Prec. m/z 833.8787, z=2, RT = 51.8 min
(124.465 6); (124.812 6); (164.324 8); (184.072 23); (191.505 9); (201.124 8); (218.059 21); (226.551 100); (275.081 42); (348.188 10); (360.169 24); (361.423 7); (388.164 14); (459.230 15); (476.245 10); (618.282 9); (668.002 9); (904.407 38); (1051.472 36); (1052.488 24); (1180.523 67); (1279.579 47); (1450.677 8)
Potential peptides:
1. GC[Carbamidomethyl]GIVEFASQEDAQR (confidence 99%)
Chemical formula: C68H107N21O26S | Monoisotopic mass: 1665.7417 Da | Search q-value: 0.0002 | Measured neutral mass: 1665.743 Da | Stretches of unproven order: G1-C2, A8-Q10, E11-R15
Identified fragments: b2 = 218.059; b3 = 275.081; a4 = 360.169; b4 = 388.164; y5 = 618.282; y8 = 904.407; y9 = 1051.472; y10 = 1180.523; y11 = 1279.579

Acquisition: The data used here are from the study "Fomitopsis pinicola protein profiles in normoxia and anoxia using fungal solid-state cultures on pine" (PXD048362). In terms of species, the sample is from Fomitopsis pinicola. Protease for the digest: trypsin. What were the spectra measured on? Orbitrap Exploris 480.